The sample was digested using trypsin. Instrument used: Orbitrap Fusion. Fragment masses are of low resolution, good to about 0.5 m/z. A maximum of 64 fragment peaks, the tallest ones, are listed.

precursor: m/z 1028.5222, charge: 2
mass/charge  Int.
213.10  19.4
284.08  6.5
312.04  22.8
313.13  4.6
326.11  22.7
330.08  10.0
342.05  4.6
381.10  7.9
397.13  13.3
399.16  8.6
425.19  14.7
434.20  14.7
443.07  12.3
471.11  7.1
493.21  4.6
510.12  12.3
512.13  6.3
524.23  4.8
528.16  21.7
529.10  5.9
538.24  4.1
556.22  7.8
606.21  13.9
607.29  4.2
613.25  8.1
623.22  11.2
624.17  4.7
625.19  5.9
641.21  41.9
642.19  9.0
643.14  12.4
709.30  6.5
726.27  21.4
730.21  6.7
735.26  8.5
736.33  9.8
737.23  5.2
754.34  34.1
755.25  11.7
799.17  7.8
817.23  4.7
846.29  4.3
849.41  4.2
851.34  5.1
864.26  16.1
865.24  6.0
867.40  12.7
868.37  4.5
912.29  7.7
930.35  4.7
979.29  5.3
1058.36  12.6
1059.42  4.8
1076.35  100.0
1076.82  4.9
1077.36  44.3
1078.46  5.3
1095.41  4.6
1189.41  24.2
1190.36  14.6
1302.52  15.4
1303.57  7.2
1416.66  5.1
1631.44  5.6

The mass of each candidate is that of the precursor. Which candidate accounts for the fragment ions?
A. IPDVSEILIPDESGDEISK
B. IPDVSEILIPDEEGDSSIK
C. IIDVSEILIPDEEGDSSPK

Answer: B
Matched b and y ions per candidate: 15 for A, 17 for B and 2 for C.

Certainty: 99%
Peak assignments: b3 (326.11); y3-NH3 (330.08); a4 (397.13); b4 (425.19); y4 (434.20); b5 (512.13); y6 (606.21); y6 13C (607.29); a6 (613.25); b6-H2O (623.22); b6 (641.21); b6 13C (642.19); a7 (726.27); y7 (735.26); b7-H2O (736.33); b7 (754.34); b7 13C (755.25); y8-H2O (846.29); b8-H2O (849.41); y8 (864.26); y8 13C (865.24); b8 (867.40); b8 13C (868.37); y9 (979.29); y10-H2O (1058.36); y10 (1076.35); y11 (1189.41); y11 13C (1190.36); y12 (1302.52)